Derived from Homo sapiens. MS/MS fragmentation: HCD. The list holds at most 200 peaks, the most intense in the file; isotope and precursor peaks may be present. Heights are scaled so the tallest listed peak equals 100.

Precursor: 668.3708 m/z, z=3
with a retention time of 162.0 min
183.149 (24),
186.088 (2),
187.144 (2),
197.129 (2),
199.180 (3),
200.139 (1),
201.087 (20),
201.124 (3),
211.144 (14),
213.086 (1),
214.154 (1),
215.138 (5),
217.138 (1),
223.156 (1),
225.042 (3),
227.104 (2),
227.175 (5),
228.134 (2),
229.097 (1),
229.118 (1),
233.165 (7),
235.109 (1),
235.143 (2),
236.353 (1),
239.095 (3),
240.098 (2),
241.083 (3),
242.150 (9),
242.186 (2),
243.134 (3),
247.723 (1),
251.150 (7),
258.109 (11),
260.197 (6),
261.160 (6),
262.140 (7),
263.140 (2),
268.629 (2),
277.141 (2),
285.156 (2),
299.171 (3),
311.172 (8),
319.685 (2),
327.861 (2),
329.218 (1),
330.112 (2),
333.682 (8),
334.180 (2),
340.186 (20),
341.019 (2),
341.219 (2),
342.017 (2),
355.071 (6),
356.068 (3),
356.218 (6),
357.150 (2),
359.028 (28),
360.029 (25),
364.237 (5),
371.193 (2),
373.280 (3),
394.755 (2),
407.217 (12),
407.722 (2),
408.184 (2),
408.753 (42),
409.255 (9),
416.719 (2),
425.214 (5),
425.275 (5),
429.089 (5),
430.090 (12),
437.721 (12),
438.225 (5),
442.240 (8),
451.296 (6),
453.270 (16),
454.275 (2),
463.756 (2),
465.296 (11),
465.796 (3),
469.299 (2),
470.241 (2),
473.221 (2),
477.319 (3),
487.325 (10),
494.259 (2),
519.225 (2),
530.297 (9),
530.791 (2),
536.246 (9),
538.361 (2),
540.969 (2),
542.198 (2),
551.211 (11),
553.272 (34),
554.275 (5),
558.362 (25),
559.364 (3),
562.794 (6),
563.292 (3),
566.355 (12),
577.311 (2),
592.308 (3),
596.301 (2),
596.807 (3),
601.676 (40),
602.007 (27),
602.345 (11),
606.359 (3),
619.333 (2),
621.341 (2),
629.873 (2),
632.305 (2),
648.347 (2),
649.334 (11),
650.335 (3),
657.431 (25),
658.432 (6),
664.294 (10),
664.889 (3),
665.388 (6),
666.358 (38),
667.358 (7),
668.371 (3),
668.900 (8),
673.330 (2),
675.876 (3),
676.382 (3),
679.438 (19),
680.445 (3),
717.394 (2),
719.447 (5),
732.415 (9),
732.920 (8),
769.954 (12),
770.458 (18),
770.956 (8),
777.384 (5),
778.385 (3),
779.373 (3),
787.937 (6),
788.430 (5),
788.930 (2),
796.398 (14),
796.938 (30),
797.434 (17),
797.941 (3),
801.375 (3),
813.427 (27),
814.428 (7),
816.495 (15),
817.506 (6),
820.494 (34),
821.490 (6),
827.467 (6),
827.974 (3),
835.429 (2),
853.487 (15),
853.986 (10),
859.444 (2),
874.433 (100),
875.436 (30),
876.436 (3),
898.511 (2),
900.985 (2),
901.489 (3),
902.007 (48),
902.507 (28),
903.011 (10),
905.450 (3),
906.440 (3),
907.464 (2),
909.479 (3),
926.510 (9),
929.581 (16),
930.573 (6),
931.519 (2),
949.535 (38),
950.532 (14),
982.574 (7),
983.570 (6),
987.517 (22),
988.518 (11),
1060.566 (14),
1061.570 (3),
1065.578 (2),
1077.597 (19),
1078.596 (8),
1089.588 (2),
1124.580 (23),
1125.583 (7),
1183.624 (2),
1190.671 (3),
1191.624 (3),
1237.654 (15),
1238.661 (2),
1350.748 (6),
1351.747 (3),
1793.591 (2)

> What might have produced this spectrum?
AEPLEIILHLPLLC(+57.02)EDK - firm

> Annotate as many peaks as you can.
b2+ = 201.087; y2+ = 262.140; int EPL = 340.186; int LEI = 356.218; int ILH = 364.237; y7++ = 437.721; y7++ M+1 = 438.225; int PLEI = 453.270; int PLEI M+1 = 454.275; int LEII = 469.299; int IILH = 477.319; y8++ = 494.259; y4+ = 551.211; y9++ = 562.794; y9++ M+1 = 563.292; int PLEII = 566.355; y15+++ = 601.676; y15+++ M+1 = 602.007; y15+++ M+2 = 602.345; y10++ = 619.333; y5+ = 664.294; precursor+++ = 668.371; y11++ = 675.876; y11++ M+1 = 676.382; int PLEIIL = 679.438; int PLEIIL M+1 = 680.445; y12++ = 732.415; y12++ M+1 = 732.920; y6+ = 777.384; y6+ M+1 = 778.385; y13-H2O++ = 787.937; y13++ = 796.938; y13++ M+1 = 797.434; y13++ M+2 = 797.941; y14++ = 853.487; y14++ M+1 = 853.986; y7+ = 874.433; y7+ M+1 = 875.436; y7+ M+2 = 876.436; y15++ = 902.007; y15++ M+1 = 902.507; y15++ M+2 = 903.011; y8+ = 987.517; y8+ M+1 = 988.518; y9+ = 1124.580; y9+ M+1 = 1125.583; y10+ = 1237.654; y10+ M+1 = 1238.661; y11+ = 1350.748; y11+ M+1 = 1351.747